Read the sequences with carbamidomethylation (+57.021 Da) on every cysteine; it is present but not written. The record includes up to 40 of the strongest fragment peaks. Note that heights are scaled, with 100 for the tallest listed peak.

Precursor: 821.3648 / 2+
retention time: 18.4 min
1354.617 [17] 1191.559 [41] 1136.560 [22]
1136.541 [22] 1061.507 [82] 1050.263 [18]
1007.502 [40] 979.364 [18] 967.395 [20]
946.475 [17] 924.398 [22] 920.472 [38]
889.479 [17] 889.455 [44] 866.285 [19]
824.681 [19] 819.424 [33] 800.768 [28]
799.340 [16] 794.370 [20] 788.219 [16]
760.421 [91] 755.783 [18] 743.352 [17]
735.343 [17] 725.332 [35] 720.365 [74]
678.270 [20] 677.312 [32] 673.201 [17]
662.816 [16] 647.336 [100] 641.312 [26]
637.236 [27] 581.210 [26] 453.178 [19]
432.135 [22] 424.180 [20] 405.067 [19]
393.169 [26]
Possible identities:
  SSNYEN[Deamidated]GEIGESQVK [highly likely, 90%]
Mods: deamidation on N6
Formula: C67H104N18O30
Intensity explained: 36%
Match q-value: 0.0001
Precursor neutral mass: 1640.715 Da
Assignments: 581.21 b5 | 647.34 y6 | 677.31 y12(2+) | 725.33 y13-H2O(2+) | 760.42 y7 | 889.46 y8 | 946.48 y9 | 1061.51 y10

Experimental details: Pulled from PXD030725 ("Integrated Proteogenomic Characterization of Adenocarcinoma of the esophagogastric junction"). The biological source of the sample is Homo sapiens. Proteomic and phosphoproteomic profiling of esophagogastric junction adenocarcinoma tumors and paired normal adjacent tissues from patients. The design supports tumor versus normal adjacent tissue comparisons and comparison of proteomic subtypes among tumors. Experimental condition: material: esophagogastric junction tissue. Digestion of the proteins employed trypsin. Instrument = autoflex.